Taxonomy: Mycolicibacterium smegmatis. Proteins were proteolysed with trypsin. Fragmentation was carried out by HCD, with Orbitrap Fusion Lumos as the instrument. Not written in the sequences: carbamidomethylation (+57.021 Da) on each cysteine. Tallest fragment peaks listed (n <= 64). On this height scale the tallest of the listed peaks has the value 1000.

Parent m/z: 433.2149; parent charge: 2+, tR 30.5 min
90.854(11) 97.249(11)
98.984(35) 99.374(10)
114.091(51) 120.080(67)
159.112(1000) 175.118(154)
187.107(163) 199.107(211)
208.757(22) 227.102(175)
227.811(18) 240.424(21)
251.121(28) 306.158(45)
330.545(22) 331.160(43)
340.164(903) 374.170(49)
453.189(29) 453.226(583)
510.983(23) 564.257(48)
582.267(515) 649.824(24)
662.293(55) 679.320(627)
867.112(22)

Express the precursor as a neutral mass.
864.415 Da, obtained as 2 × (m/z − 1.00728).

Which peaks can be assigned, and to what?
Imm-F (120.080) | a2 (159.112) | y1 (175.118) | b2 (187.107) | internal PE-28 (199.107) | internal PE (227.102) | y2 (306.158) | y5-18^2 (331.160) | y5^2 (340.164) | internal PEF (374.170) | y3 (453.226) | y4-18 (564.257) | y4 (582.267) | y5-17 (662.293) | y5 (679.320)

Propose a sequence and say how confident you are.
#1 SVPEFMR - 0.99

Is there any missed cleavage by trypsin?
No missed sites.

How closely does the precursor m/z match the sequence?
The mass error is -1.3 ppm, as the calculated m/z is 433.2155.

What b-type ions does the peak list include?
b2.